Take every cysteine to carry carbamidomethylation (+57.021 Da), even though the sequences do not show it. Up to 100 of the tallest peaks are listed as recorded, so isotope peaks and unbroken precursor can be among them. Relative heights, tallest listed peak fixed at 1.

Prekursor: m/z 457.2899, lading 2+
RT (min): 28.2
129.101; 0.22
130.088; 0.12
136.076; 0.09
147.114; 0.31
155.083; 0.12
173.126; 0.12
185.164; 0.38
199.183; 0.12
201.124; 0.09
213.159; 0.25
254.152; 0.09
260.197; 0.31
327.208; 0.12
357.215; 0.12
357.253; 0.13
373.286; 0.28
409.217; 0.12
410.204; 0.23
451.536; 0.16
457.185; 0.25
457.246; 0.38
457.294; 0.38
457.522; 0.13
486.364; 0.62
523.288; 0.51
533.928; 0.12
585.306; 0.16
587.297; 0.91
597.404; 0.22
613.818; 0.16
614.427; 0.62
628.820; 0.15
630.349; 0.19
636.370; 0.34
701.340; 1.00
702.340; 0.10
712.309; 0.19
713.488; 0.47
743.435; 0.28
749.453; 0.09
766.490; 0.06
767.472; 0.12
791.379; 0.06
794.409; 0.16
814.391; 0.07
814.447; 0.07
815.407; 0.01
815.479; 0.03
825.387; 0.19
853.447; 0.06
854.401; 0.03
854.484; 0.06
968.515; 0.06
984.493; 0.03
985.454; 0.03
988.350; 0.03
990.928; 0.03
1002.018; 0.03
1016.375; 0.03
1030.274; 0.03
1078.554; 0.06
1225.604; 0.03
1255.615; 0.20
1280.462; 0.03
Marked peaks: y1 +K = 147.114, y2 +I = 260.197, y3 +I = 373.286, y4 +I = 486.364, y5 +Q = 614.427, y6 +V = 713.488, y6++ = 357.253, b7 = 767.472, y1-NH3 = 130.088, y5-NH3 = 597.404, b4-H2O = 410.204, b5-H2O = 523.288, b6-H2O = 636.370, b7-H2O = 749.453, precursor++ = 457.294
Best hit: EAVQIIIK 99%
Modifications: none | Calculated monoisotopic mass: 912.5644 Da | Error: +0.9 ppm | Intensity explained: 39% | Bonds covered: 6 of 7 | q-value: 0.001 | Species: Actinidia chinensis | Neutral mass: 912.565 Da | Residues whose order the peaks leave open: E1-A2

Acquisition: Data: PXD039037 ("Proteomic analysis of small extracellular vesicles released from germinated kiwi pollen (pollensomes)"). Source species: Actinidia chinensis. Experimental condition: material: extracellular vesicles from pollen; treatment: germinated pollen; medium: germination medium (10% sucrose, boric acid, calcium nitrate). Peptides were produced with trypsin as the protease. The data come from TripleTOF 6600.